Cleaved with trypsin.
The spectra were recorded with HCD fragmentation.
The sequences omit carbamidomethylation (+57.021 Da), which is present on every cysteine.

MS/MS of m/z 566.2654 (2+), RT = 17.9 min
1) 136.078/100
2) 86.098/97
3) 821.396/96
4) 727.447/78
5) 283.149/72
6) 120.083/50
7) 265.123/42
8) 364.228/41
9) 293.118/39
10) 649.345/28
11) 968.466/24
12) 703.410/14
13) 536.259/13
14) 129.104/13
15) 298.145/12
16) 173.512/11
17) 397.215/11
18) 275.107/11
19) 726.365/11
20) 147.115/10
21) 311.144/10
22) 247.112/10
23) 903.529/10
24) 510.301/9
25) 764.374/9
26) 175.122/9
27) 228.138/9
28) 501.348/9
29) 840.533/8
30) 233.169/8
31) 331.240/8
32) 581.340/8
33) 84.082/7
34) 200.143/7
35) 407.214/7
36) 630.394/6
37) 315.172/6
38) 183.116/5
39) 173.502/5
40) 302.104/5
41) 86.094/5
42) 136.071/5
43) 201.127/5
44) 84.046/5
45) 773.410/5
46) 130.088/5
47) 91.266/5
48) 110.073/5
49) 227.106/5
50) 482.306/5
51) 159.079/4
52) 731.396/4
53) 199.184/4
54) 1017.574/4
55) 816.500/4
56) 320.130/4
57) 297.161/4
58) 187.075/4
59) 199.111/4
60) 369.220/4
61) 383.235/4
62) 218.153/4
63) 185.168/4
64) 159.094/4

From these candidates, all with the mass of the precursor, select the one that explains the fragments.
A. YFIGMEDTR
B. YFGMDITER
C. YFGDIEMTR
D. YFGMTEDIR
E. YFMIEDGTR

Candidate C. Per candidate, the matched b and y ions number 4 for A, 5 for B, 8 for C, 5 for D and 4 for E.

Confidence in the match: high, 99%
What each peak is:
| m/z | ion |
|---|---|
| 84.046 | immonium E-H2O |
| 86.098 | immonium L/I |
| 120.083 | immonium F |
| 136.078 | immonium Y |
| 175.122 | y(1) |
| 283.149 | a(2) |
| 311.144 | b(2) |
| 320.130 | int. FGD |
| 407.214 | y(3) |
| 536.259 | y(4) |
| 649.345 | y(5) |
| 764.374 | y(6) |
| 821.396 | y(7) |
| 968.466 | y(8) |